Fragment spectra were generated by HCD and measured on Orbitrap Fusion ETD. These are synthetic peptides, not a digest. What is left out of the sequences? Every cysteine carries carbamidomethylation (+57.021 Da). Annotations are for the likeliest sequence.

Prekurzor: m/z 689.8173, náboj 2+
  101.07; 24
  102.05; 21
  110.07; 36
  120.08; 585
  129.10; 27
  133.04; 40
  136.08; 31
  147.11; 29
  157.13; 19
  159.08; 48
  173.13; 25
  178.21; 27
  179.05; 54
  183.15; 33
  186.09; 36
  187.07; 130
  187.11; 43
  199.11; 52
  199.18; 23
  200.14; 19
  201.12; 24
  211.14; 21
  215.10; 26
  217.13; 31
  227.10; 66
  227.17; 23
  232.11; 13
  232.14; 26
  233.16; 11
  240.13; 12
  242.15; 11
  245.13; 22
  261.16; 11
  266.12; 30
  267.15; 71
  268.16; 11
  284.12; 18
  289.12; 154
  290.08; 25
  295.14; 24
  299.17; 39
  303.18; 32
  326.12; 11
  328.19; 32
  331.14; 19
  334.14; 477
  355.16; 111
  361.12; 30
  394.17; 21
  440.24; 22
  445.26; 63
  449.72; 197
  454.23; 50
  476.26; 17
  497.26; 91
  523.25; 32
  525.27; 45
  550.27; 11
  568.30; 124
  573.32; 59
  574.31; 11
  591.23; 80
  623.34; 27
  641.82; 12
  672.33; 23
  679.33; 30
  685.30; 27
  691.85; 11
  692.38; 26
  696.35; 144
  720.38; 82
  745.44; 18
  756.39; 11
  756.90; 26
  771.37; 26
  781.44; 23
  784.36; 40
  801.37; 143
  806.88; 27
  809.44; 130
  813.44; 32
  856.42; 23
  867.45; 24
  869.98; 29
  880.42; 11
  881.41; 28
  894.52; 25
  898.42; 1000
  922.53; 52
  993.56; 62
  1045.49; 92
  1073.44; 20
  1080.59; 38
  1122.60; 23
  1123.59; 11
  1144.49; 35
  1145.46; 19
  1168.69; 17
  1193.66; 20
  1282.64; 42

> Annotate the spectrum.
ion	m/z
y(1) +C	179.05
y(2) +F	326.12
y(4) +HQ	591.23
y(6) +PL	801.37
y(7) +P	898.42
y(7)++	449.72
y(8) +F	1045.49
y(8)++	523.25
b(2) +DA	187.07
b(3) +F	334.14
b(8)-H2O++	454.23
a(2)	159.08
int. PL-CO	183.15
int. PL	211.14
int. FP-CO	217.13
int. FP	245.13
int. HQ	266.12
int. FF-CO	267.15
int. FF	295.14
int. PPLH	445.26
int. PLHQ	476.26
int. PPLHQ	573.32
int. PPLHQF	720.38
imm Q	101.07
imm H	110.07
imm F	120.08
imm C(cam)	133.04
int. PPLHQ isotope	574.31

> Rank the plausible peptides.
DAFFPPLHQFC
Chance of being right: 99%
Close rivals: none in contention

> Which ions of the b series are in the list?
b2 and b3.

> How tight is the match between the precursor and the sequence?
Error +1.8 ppm vs. calculated m/z 689.8161.

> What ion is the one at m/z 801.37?
Identity of m/z 801.37: y(6) - the last 6 residues (PLHQFC), charge 1+.

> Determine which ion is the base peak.
What appears at m/z 898.42 is y(7), namely the last 7 residues (PPLHQFC), charge 1+.